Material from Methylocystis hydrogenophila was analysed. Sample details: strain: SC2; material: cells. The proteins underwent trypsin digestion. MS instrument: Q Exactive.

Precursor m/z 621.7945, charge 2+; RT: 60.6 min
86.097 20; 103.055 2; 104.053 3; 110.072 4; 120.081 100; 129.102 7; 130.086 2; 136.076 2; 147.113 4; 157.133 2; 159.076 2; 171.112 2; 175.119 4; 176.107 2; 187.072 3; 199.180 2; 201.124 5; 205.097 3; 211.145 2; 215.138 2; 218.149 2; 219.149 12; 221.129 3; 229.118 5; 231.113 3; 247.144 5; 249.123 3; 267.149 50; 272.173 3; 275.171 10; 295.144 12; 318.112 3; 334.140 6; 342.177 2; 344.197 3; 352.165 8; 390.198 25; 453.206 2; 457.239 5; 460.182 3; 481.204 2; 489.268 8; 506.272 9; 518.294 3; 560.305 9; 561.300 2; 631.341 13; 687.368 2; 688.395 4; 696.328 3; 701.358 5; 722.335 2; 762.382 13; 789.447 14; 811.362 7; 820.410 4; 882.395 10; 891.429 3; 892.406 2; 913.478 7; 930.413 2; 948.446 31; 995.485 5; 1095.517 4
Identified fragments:
  147.113 y1
  218.149 y2
  275.171 y3
  390.198 y4
  489.268 y5
  560.305 y6
  631.341 y7
  762.382 y8
  891.429 y9
  948.446 y10
  1095.517 y11
  295.144 b2
  352.165 b3
  481.204 b4
  129.102 y1-18
  130.086 y1-17
  201.124 y2-17
  267.149 a2
  159.076 int. GE-28
  171.112 int. AV
  187.072 int. GE
  205.097 int. FG
  318.112 int. GEM
  334.140 int. FGE
  104.053 immonium M
  120.081 immonium F
Match: FFGEMAAVDGAK
Probability: 0.99
Explained intensity: 66% | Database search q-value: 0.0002 | Neutral mass: 1241.574 Da | Residues the ladder does not order: none